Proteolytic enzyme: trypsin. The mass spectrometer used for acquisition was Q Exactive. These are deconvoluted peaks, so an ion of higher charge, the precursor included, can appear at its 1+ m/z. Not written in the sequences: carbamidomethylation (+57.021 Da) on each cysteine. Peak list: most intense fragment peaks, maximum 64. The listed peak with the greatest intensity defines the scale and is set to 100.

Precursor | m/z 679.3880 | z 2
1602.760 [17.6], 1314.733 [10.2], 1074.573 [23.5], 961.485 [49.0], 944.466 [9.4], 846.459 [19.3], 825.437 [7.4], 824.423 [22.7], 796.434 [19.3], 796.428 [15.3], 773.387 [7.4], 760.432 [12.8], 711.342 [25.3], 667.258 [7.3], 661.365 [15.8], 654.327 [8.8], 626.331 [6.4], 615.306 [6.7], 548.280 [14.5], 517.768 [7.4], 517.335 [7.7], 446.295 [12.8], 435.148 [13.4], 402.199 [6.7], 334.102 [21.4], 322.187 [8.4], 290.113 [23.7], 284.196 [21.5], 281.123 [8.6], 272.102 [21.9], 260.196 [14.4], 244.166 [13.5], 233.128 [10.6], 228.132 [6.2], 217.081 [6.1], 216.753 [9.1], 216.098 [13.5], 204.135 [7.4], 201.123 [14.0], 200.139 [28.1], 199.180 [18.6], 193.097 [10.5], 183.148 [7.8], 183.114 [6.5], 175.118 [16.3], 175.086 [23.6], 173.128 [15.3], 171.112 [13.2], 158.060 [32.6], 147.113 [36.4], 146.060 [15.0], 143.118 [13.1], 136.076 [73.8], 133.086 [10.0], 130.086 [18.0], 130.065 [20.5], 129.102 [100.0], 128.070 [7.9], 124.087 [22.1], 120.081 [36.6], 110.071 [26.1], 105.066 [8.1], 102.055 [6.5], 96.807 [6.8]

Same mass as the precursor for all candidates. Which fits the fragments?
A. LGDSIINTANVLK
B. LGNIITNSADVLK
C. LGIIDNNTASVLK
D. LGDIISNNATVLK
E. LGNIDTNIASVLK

C, that is, LGIIDNNTASVLK. Count of matched b and y ions: 3 for A, 3 for B, 9 for C, 4 for D and 5 for E.

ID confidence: confident, 99%
Marked peaks:
y1 147.11
y2 260.20
y4 446.30
y5 517.34
y8 846.46
y9 961.49
y10 1074.57
b2 171.11
b3 284.20
y1-18 129.10
y1-17 130.09
y9-17 944.47
a2 143.12